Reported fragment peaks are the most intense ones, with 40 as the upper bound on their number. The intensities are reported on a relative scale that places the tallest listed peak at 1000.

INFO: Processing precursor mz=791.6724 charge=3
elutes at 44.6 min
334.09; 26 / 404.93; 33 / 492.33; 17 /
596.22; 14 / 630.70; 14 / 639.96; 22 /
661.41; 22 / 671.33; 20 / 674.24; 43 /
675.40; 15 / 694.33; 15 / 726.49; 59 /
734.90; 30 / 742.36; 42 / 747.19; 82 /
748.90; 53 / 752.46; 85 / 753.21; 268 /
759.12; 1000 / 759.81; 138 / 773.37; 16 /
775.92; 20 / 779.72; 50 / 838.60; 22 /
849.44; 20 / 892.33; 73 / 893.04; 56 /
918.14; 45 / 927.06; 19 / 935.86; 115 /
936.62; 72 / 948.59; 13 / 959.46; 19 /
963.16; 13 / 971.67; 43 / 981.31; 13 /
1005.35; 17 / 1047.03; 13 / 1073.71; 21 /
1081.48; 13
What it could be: {"S(+79.97)PS(+79.97)ASSLSSMSSVASSVSSKPSR": "75%", "S(+79.97)PSAS(+79.97)SLSSMSSVASSVSSKPSR": "10%"}
Same sequence; the site is what is uncertain.
Species: Mus musculus
Neutral mass: 2371.995 Da
Marked peaks for the first candidate:
334.09; 26 <b3-H3PO4> / 404.93; 33 <?> / 492.33; 17 <?> /
596.22; 14 <?> / 630.70; 14 <?> / 639.96; 22 <y13++> /
661.41; 22 <y6> / 671.33; 20 <?> / 674.24; 43 <?> /
675.40; 15 <?> / 694.33; 15 <?> / 726.49; 59 <?> /
734.90; 30 <?> / 742.36; 42 <y7-H2O> / 747.19; 82 <?> /
748.90; 53 <y15++> / 752.46; 85 <?> / 753.21; 268 <?> /
759.12; 1000 <p-H3PO4+++> / 759.81; 138 <?> / 773.37; 16 <?> /
775.92; 20 <?> / 779.72; 50 <?> / 838.60; 22 <?> /
849.44; 20 <?> / 892.33; 73 <?> / 893.04; 56 <?> /
918.14; 45 <?> / 927.06; 19 <?> / 935.86; 115 <y19++> /
936.62; 72 <?> / 948.59; 13 <?> / 959.46; 19 <?> /
963.16; 13 <?> / 971.67; 43 <y20++> / 981.31; 13 <?> /
1005.35; 17 <?> / 1047.03; 13 <?> / 1073.71; 21 <?> /
1081.48; 13 <?>

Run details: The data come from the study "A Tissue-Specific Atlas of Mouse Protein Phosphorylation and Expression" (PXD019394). The sample was obtained from Mus musculus. Sample details: run type: fraction series; material: testis; extract: phosphopeptides, SCX-IMAC enrichment; fraction: 5. For digestion, trypsin was used. Measured on LTQ Orbitrap (CID). Fragment m/z values are accurate only to about 0.5.